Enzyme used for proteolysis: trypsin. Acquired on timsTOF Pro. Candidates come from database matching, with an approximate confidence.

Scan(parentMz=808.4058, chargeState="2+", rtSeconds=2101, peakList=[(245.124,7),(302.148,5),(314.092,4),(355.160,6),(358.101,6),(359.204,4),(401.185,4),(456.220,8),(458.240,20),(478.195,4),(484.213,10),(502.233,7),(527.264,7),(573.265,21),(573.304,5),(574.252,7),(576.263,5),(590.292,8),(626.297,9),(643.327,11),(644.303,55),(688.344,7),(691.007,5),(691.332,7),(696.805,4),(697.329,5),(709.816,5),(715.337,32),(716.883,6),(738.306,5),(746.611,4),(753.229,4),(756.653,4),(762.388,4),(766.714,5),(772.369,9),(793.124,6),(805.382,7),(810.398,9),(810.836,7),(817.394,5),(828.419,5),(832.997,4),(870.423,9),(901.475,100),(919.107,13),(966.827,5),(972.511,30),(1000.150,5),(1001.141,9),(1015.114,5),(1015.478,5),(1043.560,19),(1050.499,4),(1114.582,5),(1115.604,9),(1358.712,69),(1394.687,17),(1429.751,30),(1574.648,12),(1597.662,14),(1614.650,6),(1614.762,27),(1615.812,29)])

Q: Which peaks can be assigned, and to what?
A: 901.475 [y9]; 1358.712 [y14]; 644.303 [b7]; 715.337 [b8]; 972.511 [y10]; 1429.751 [y15]; 1615.812 [precursor]; 573.265 [b6]; 458.240 [int(PFAAA)]; 1043.560 [y11]; 484.213 [b5-H2O]; 626.297 [b7-H2O]; 691.332 [y7]; 502.233 [b5]; 355.160 [b4]; 697.329 [b8-H2O]; 1114.582 [y12]; 762.388 [b16-NH3++]

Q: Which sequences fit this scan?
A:
1. ADAPFAAAPISGDTVRG 99%

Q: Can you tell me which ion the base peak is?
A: That peak, m/z 901.475, is y9: the last 9 residues (PISGDTVRG), charge 1+.

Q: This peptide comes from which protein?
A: Type 1 capsular polysaccharide biosynthesis protein J (CCNA_00433, A0A0H3C5W2), residues 69 to 85.

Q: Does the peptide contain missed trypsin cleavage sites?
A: 1, after R16.

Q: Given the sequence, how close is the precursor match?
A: Expected m/z 808.4074; deviation -1.9 ppm.